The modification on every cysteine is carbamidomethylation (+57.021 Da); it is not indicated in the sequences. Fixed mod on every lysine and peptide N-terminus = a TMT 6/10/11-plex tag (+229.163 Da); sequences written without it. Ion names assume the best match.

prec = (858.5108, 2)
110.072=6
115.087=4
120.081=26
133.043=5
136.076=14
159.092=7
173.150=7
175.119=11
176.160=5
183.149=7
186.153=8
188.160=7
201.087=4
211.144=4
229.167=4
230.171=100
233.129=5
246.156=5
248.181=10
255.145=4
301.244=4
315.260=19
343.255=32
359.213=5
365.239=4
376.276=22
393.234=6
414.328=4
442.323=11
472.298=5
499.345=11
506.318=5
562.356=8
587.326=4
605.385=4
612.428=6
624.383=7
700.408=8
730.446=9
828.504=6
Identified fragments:
y1 376.276
y2 562.356
y4 730.446
b1 343.255
b2 442.323
b3 499.345
b4 612.428
b6 828.504
a1 315.260
a2 414.328
W immonium 159.092
cleaved tag 230.171
Candidate peptides:
1. LVGLTDASPAWK 0.99
Modifications: only the fixed ones | Elemental formula: C74[13C]8H132N16[15N]2O21 | Calculated mass: 1715.0024 Da | Precursor error: +2.7 ppm | Cleavages seen: 8 of 11 | Source protein: enoyl-CoA hydratase (EMIHUDRAFT_436024, R1DZX4) | Residues whose order the peaks leave open: T5-D6, A7-S8, P9-A10

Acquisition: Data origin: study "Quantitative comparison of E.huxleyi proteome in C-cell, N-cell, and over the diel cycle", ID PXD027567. Sampled organism(s): Emiliania huxleyi. The sample was digested using trypsin. MS2 spectra: HCD, acquired on Q Exactive HF.